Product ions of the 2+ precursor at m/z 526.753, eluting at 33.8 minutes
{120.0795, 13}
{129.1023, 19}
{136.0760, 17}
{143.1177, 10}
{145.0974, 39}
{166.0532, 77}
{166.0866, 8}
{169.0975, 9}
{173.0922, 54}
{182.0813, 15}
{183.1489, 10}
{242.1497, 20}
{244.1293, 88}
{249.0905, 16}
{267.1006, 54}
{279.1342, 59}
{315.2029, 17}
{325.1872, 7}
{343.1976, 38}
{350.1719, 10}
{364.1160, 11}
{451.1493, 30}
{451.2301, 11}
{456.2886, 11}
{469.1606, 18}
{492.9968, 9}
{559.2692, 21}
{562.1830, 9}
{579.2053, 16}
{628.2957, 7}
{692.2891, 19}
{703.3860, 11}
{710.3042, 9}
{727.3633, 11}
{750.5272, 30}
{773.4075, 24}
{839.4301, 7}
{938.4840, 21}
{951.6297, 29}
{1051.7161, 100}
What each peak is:
b(3) 244.13
y(1) 166.05
y(2) 267.10
b(2) 173.09
a(2) 145.10
b(4) 343.20
y(4)-H2O 451.15
LQ internal 242.15
y(6)-H2O 692.29
y(4) 469.16
a(4) 315.20
y(5)-H2O 579.21
y(2)-H2O 249.09
y(3)-H2O 364.12
y(6) 710.30
b(4)-H2O 325.19
Top hit: TAAVLQSDTM(+15.99)
Posterior probability: 99%
Mods: oxidation on M10
Monoisotopic mass: 1051.4856 Da
Intensity explained: 52%
Bonds covered: 6 of 9
Stretches of unproven order: T1-A2, L5-Q6, S7-D8

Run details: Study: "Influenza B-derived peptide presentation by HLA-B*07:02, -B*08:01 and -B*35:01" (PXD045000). Species of origin: Homo sapiens. The sample: strain: C1R.B*35:01; material: B-lymphoblastoid cells; genotype: transfected with HLA-B*35:01; treatment: uninfected; extract: HLA class I peptides immunopurified with W6/32 antibody; fraction: pool 2. Enzyme: none (no digestion step). Which instrument? Q Exactive.